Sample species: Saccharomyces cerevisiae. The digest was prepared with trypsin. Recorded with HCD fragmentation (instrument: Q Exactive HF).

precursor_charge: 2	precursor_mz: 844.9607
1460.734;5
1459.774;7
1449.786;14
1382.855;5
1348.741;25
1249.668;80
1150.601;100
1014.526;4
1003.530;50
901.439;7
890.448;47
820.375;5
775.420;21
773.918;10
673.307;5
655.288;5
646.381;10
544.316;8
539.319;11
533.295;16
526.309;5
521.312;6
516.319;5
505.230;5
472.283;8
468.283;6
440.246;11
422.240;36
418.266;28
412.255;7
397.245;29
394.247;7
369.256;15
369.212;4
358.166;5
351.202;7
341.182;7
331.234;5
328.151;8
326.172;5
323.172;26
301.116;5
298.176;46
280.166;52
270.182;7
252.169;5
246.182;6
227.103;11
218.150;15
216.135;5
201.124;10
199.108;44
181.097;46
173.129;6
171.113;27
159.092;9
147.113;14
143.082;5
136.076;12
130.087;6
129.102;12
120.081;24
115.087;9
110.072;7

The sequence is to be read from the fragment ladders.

With m/z 844.9607 and charge 2+, the precursor has a neutral mass of 1687.907 Da.

We read the y series from the C-terminus, starting from water plus a proton (19.018):
y1 147.113: +128.095 = K
y2 218.150: +71.037 = A
y3 331.234: +113.084 = L/I
y4 418.266: +87.032 = S
y5 533.295: +115.029 = D
y6 646.381: +113.086 = L/I
y7 775.420: +129.039 = E
y8 890.448: +115.028 = D
y9 1003.530: +113.082 = L/I
y10 1150.601: +147.071 = F
y11 1249.668: +99.067 = V
y12 1348.741: +99.073 = V
y13 1449.786: +101.045 = T
Subtract the last y ion from the whole peptide (MH+): 239.13 = unidentified residues

The b-ion series, read from the N-terminus, with a start of 1.007 (one proton):
b2 143.082: +142.075 = tentatively A + A
b4 341.182: +198.100 = a gap that may be P + T (this step gives no order)
b5 440.246: +99.064 = V
b6 539.319: +99.073 = V

b 143.082 plus y 1449.786 differs from the neutral mass plus two protons by 97.05 = P

Putting the steps together: (142.075 Da)PTVVFLDELDSLAK. This is not a full sequence. Any L could be I.

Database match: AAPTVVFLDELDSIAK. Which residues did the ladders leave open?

Gap 142.075 -> AA (142.074)
The peptide's calculated mass is 1687.903 Da.

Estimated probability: 99%
Matched peaks: 1150.601 is y10+; 1249.668 is y11+; 280.166 is PTV-H2O internal; 1003.530 is y9+; 890.448 is y8+; 298.176 is PTV internal; 181.097 is PT-H2O internal; 199.108 is PT internal; 422.240 is b5-H2O+; 397.245 is PTVV internal; 418.266 is y4+; 171.113 is PT-CO internal; 323.172 is b4-H2O+; 1348.741 is y12+; 120.081 is immonium F; 775.420 is y7+; 533.295 is y5+; 218.150 is y2+; 147.113 is y1+; 1449.786 is y13+; 129.102 is y1-H2O+; 440.246 is b5+; 539.319 is b6+; 201.124 is y2-NH3+; 646.381 is y6+; 773.918 is y14++; 115.087 is a2+; 544.316 is PTVVF internal; 341.182 is b4+; 412.255 is a5+; 521.312 is b6-H2O+; 130.087 is y1-NH3+; 505.230 is FLDE internal; 143.082 is b2+; 331.234 is y3+; 369.212 is APTV internal